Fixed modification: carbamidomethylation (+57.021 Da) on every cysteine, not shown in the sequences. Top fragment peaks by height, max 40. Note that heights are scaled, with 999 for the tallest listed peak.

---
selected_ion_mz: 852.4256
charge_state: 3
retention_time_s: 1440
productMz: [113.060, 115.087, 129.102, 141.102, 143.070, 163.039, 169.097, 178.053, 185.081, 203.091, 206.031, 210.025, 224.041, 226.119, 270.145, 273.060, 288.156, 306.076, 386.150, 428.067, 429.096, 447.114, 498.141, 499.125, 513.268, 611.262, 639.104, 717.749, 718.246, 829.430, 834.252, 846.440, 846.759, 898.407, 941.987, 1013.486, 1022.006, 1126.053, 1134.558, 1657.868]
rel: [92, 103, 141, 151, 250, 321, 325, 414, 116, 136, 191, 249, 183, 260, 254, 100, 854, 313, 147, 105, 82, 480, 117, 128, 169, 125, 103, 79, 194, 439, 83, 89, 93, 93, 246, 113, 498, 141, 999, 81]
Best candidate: TLKTSQGLETQQRADPQCPQPAT 60%
Precursor neutral mass: 2554.255 Da
Peak identities:
internal-PA-CO 141.102
internal-PA 169.097
internal-PQ 226.119
y3-H2O+ 270.145
y3+ 288.156
internal-PQC 386.150
y5+ 513.268
internal-PQCPQ 611.262
b15++ 829.430
y8+ 898.407
b17++ 941.987
b18-NH3++ 1013.486
b18++ 1022.006
b20-NH3++ 1126.053
b20++ 1134.558
b15+ 1657.868

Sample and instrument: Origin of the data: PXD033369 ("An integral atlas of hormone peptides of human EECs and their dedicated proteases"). The sample comes from Homo sapiens. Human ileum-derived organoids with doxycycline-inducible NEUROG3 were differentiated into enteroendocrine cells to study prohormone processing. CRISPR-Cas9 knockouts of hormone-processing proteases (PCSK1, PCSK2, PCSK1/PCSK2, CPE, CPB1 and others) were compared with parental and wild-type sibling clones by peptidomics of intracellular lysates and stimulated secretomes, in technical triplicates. Sample details: genotype: CPE knockout. These peptides were analyzed without prior protease digestion. The mass spectrometer used for acquisition was Orbitrap Exploris 480.